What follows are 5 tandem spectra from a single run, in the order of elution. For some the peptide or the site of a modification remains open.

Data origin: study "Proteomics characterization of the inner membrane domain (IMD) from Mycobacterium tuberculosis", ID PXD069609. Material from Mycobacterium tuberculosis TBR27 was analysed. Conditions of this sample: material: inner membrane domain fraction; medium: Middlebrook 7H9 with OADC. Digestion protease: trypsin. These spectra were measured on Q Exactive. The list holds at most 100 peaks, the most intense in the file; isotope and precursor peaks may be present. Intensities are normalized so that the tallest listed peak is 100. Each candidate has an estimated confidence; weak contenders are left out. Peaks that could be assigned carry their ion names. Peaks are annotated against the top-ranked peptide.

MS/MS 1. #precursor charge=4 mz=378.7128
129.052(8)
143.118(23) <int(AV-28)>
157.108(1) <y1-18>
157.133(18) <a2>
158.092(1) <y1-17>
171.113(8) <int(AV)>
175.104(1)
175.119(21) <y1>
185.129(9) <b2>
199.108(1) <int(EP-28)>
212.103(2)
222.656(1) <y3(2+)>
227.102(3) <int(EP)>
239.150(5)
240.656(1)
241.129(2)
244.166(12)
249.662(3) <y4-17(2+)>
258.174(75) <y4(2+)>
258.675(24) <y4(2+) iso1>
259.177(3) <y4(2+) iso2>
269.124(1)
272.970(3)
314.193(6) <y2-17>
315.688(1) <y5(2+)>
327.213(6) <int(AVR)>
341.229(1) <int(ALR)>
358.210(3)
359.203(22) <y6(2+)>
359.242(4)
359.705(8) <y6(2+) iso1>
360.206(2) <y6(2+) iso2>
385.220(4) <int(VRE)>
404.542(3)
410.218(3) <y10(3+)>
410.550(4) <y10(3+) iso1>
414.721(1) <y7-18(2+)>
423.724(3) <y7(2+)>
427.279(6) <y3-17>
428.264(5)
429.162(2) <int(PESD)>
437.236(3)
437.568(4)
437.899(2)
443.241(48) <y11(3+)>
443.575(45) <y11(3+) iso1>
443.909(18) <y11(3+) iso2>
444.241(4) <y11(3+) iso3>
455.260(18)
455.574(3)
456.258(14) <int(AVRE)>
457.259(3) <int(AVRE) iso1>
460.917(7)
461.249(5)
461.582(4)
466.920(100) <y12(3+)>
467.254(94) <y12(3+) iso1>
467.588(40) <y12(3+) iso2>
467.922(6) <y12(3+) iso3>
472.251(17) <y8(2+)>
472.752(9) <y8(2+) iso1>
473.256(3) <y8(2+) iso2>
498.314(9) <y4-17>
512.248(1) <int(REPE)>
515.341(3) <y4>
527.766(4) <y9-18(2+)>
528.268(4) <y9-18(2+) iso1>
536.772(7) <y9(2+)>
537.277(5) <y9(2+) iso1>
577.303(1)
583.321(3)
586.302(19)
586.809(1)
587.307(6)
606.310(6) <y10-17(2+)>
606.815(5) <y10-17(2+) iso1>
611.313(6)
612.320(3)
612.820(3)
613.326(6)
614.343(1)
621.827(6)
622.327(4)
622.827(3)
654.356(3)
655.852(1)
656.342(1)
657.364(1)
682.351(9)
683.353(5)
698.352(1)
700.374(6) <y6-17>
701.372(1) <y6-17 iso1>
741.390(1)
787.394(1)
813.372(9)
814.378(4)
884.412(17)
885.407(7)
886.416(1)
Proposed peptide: LAVREPESDALRR (confidence 0.99)
Modified residues: none
Protein's organism: Mycobacterium tuberculosis

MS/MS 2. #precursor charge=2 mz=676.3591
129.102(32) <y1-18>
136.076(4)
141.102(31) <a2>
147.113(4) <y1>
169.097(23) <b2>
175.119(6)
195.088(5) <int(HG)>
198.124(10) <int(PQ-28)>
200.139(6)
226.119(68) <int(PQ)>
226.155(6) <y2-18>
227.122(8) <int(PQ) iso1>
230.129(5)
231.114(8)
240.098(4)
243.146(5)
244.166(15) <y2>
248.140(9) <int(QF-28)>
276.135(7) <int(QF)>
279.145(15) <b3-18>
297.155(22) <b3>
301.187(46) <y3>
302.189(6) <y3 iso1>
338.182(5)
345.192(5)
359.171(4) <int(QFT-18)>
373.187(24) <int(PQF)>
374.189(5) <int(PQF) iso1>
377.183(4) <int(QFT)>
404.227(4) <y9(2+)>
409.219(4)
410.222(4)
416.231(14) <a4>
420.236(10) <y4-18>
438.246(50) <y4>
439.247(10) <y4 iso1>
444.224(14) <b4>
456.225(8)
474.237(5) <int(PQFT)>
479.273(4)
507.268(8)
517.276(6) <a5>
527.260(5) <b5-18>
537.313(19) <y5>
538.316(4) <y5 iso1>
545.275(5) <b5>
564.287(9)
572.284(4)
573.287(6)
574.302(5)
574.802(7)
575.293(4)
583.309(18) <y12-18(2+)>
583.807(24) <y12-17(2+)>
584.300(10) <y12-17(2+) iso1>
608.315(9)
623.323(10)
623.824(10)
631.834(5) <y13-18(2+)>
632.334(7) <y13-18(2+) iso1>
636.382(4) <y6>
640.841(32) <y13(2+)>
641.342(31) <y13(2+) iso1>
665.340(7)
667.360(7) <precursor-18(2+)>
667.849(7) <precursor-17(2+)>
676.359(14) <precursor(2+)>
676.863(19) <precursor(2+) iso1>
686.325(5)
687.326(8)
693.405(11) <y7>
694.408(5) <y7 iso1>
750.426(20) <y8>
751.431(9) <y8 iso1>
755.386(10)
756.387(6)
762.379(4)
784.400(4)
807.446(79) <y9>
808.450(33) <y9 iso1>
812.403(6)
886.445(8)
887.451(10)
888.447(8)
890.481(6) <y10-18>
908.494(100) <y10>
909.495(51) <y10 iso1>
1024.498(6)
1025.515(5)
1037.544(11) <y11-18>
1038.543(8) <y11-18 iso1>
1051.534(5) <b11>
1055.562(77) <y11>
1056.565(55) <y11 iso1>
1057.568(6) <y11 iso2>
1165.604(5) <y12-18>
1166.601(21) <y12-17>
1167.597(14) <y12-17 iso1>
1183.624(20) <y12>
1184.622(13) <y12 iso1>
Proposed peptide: APQFTGGGVVHGPK (confidence 0.90)
Modified residues: none

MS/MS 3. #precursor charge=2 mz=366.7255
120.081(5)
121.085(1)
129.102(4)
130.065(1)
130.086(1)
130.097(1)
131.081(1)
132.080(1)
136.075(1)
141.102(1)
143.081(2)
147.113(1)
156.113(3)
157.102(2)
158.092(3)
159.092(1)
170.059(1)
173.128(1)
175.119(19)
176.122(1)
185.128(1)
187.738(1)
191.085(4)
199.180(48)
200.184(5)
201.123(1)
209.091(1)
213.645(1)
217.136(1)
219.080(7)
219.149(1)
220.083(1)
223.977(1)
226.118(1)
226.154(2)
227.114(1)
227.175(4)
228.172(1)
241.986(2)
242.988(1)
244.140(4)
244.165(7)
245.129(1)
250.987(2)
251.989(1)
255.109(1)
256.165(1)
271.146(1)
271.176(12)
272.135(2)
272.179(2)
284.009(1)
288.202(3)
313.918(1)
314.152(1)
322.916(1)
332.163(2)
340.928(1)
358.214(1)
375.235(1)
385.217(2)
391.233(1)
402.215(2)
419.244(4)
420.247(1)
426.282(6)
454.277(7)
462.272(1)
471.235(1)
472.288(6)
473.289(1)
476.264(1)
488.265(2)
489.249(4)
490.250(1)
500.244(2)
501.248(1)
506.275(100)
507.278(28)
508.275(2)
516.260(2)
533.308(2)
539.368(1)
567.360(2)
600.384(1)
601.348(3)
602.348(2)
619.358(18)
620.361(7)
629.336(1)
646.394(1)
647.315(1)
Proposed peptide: no peptide assigned

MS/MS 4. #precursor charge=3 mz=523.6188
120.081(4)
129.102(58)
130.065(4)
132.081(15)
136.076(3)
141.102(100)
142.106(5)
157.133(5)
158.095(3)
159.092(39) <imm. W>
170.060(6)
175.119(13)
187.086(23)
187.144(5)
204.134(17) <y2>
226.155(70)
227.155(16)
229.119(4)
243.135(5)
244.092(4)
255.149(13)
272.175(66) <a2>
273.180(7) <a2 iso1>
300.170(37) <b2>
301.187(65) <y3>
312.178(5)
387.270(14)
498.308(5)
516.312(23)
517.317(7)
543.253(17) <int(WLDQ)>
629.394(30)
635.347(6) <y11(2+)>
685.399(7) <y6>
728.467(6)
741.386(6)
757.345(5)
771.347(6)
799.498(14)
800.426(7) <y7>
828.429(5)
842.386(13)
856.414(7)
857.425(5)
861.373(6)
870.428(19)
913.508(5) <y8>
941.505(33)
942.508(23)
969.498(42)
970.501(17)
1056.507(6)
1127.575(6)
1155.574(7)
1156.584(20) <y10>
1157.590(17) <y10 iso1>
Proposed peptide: IWLDQIDREVPKG (confidence 0.95)
Modified residues: none
Protein's organism: Mycobacterium tuberculosis

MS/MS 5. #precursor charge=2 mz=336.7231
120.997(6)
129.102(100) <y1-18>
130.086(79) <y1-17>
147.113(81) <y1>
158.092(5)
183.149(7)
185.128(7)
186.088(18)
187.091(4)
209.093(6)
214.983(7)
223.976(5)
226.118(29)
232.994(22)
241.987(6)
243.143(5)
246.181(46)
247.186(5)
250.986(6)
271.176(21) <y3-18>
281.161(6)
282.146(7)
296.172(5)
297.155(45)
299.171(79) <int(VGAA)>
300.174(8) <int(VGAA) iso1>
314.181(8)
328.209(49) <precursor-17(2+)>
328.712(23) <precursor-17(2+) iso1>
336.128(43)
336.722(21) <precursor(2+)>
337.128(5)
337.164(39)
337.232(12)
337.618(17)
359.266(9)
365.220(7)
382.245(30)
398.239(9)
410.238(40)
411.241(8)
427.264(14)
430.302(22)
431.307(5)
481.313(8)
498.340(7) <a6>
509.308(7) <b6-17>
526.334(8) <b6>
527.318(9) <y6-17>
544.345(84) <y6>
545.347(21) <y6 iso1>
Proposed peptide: KVVGAAK (confidence 0.60)